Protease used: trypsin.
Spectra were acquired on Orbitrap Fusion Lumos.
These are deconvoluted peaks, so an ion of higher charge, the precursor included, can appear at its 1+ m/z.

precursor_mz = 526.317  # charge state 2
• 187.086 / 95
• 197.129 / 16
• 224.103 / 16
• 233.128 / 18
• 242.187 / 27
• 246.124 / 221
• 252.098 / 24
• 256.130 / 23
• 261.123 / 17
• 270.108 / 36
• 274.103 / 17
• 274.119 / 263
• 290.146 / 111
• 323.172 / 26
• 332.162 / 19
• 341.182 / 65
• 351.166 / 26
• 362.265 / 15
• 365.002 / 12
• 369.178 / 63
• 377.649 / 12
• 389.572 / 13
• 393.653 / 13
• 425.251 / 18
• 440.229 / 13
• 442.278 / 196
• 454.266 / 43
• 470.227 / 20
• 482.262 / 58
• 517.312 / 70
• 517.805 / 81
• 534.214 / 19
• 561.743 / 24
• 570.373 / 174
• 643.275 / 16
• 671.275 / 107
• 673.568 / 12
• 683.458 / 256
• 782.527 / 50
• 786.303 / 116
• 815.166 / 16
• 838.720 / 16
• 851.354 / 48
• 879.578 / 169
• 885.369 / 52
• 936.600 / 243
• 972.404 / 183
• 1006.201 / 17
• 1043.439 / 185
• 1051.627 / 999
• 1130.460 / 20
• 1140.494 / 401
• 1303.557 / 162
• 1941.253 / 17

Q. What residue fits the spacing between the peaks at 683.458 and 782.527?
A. The spacing of 99.069 matches valine (V), whose residue mass is 99.068.

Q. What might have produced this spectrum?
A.
1. N(+0.98)GPVLKPGLR, very strong, 99%

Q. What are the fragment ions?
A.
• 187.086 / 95 n/a
• 197.129 / 16 n/a
• 224.103 / 16 n/a
• 233.128 / 18 n/a
• 242.187 / 27 n/a
• 246.124 / 221 n/a
• 252.098 / 24 b_3-H2O
• 256.130 / 23 n/a
• 261.123 / 17 n/a
• 270.108 / 36 b_3
• 274.103 / 17 n/a
• 274.119 / 263 n/a
• 290.146 / 111 n/a
• 323.172 / 26 n/a
• 332.162 / 19 n/a
• 341.182 / 65 a_4
• 351.166 / 26 b_4-H2O
• 362.265 / 15 n/a
• 365.002 / 12 n/a
• 369.178 / 63 b_4
• 377.649 / 12 n/a
• 389.572 / 13 n/a
• 393.653 / 13 n/a
• 425.251 / 18 y_4-NH3
• 440.229 / 13 n/a
• 442.278 / 196 y_4
• 454.266 / 43 a_5
• 470.227 / 20 n/a
• 482.262 / 58 b_5
• 517.312 / 70 p-H2O++
• 517.805 / 81 p-NH3++
• 534.214 / 19 n/a
• 561.743 / 24 n/a
• 570.373 / 174 y_5
• 643.275 / 16 n/a
• 671.275 / 107 n/a
• 673.568 / 12 n/a
• 683.458 / 256 y_6
• 782.527 / 50 y_7
• 786.303 / 116 n/a
• 815.166 / 16 n/a
• 838.720 / 16 n/a
• 851.354 / 48 n/a
• 879.578 / 169 y_8
• 885.369 / 52 n/a
• 936.600 / 243 y_9
• 972.404 / 183 n/a
• 1006.201 / 17 n/a
• 1043.439 / 185 n/a
• 1051.627 / 999 p
• 1130.460 / 20 n/a
• 1140.494 / 401 n/a
• 1303.557 / 162 n/a
• 1941.253 / 17 n/a

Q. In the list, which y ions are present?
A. y4, y5, y6, y7, y8 and y9.

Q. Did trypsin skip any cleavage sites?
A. It has none.

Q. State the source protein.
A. Urea amidolyase (DUR1,2, P32528), residues 536 to 545.

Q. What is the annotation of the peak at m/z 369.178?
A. m/z 369.178: b_4, the first 4 residues (NGPV), charge 1+.